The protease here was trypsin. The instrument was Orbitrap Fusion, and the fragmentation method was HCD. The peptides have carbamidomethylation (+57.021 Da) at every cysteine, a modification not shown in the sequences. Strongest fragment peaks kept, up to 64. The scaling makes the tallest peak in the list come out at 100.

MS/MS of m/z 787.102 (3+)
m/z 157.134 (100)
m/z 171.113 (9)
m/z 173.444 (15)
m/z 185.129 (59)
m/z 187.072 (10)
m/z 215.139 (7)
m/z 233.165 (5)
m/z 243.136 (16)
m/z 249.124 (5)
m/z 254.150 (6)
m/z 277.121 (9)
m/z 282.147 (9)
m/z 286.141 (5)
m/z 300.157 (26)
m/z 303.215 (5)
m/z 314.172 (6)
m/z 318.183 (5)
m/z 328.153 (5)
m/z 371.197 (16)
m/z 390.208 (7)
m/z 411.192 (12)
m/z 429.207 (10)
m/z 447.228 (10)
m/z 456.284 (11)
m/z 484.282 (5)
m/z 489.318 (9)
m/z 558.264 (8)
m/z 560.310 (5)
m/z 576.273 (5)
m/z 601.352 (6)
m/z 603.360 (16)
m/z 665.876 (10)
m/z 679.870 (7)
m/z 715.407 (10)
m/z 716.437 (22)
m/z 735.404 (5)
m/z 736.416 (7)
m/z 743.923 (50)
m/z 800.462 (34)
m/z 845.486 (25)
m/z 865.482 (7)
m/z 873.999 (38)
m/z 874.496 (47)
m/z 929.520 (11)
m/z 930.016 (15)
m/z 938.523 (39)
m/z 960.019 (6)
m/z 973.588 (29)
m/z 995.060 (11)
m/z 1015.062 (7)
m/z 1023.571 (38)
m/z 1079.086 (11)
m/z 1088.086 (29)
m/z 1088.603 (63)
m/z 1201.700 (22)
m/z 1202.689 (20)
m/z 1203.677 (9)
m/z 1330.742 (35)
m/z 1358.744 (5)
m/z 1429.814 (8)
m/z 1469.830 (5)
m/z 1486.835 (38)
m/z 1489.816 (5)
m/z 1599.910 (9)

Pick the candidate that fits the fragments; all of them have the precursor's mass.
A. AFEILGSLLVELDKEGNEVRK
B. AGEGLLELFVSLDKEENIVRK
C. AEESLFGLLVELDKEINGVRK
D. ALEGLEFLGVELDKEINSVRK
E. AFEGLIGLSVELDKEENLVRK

D, namely ALEGLEFLGVELDKEINSVRK. Matching the b and y ions to the spectrum gives 1 for A, 6 for B, 1 for C, 26 for D and 2 for E.

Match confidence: secure
Assigned peaks:
a2+	157.134
y9+	1088.603
b2+	185.129
y13++	743.923
y15++ iso1	874.496
y16++	938.523
y18++	1023.571
y15++	873.999
y13+	1486.835
y11+	1330.742
y14++	800.462
y19++	1088.086
y8+	973.588
int LEG	300.157
y7+	845.486
y10+	1201.700
y6+	716.437
y5+	603.360
b4+	371.197
int LE	243.136
y16-NH3++	930.016
a5+	456.284
y16-H2O++	929.520
y19-H2O++	1079.086
y17++	995.060
y11++	665.876
int GLEF	447.228
int EG	187.072
y12++	715.407
int EF	277.121
y14+	1599.910
int GL	171.113
y4+	489.318
int LEG-H2O	282.147
y12+	1429.814
y15-NH3++	865.482
int LE-CO	215.139
y18-NH3++	1015.062
int LEF	390.208
b3+	314.172
y10++	601.352
y13-NH3++	735.404
b5+	484.282
int EF-CO	249.124
y2+	303.215
int FLG	318.183
int GVE	286.141